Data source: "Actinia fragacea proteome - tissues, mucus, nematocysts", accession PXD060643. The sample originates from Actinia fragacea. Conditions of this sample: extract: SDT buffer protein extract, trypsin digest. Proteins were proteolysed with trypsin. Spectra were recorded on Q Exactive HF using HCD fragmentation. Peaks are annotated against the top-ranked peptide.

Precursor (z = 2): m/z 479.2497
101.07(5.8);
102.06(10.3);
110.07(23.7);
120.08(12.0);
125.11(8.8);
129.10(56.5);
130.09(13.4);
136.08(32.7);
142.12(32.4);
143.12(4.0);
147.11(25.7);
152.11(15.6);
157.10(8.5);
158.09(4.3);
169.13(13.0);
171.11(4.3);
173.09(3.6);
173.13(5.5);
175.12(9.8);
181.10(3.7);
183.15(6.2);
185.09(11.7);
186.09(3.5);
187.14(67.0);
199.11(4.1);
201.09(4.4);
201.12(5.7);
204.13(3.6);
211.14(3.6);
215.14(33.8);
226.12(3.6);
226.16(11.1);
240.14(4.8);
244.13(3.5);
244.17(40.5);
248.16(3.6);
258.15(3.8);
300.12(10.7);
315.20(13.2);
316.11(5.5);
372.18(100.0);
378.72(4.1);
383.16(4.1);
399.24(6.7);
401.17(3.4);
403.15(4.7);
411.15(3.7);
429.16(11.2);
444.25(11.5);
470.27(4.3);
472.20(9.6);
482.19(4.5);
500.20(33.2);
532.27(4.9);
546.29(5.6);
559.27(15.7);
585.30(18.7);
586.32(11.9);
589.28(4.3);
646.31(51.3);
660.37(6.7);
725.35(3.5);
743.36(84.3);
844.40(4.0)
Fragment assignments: y1 147.11; y2 244.17; y3 315.20; y4 444.25; y5 559.27; y6 646.31; y7 743.36; y7++ 372.18; y8 844.40; b2 215.14; y1-H2O 129.10; y1-NH3 130.09; y2-H2O 226.16; y7-H2O 725.35; a2 187.14; int. PS-CO 157.10; int. TP-CO 171.11; int. EA-CO 173.09; int. TP-H2O 181.10; int. PS 185.09; int. TP 199.11; int. EA 201.09; int. PSD 300.12; int. DEA 316.11; int. TPSD 401.17; int. SDEA 403.15; int. PSDE 429.16; int. PSDEA 500.20; immonium E 102.06
Possible sequences: {"LTPSDEAPK": "99%"}
Formula: C41H68N10O16; Theoretical neutral mass: 956.4815 Da; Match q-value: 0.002; Source protein: Rho GDP-dissociation inhibitor 3 (LOC116295375, A0A6P8HUR1); Order not shown by the fragments: none